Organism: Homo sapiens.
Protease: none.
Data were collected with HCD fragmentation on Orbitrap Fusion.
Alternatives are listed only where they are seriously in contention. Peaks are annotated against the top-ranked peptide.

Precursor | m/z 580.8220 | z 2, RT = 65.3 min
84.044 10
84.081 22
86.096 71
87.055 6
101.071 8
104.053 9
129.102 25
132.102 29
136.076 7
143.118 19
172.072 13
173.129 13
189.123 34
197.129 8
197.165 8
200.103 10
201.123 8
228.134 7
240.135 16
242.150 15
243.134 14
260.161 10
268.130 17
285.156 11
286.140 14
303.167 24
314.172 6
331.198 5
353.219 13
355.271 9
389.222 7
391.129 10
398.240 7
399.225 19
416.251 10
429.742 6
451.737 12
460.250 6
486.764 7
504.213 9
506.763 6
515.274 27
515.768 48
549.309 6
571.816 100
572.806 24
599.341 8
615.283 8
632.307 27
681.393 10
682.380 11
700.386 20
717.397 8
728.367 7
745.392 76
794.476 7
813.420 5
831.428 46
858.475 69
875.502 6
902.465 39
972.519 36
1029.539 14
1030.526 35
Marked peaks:
ion	m/z
Imm-E-H2O	84.04
Imm-K-NH3	84.08
Imm-L/I	86.10
Imm-N	87.06
Imm-M	104.05
y1	132.10
internal-NG	172.07
y2	189.12
internal-LN	228.13
internal-EI	243.13
y3-H2O	285.16
y3-NH3	286.14
y3	303.17
b3	389.22
internal-M(ox)NE	391.13
y4-H2O	398.24
y4-NH3	399.23
y4	416.25
b7++	429.74
b8++	486.76
internal-LM(ox)NE	504.21
b9-NH3++	506.76
b9++	515.27
p-H2O++	571.82
b5-NH3	615.28
b5	632.31
b6-CH4SO	681.39
a6	717.40
b6-NH3	728.37
b6	745.39
b7-CH4SO	794.48
b7	858.48
b8	972.52
b9	1029.54
Call: KLM(ox)NEILNGI
Conf.: confident, 99%
Lower-ranked matches: -
Bond coverage: 6 of 9 | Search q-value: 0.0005 | Source protein: Multidrug resistance-associated protein 1 (ABCC1, P33527) | Protein positions: 503-512 | Organism: Homo sapiens
Looks chimeric with: KIIDETMAQL (2+), giving y2 260.16, y3 331.20, b3 355.27, b5 599.34, b6 700.39, b7 831.43, b8 902.47, b9 1030.53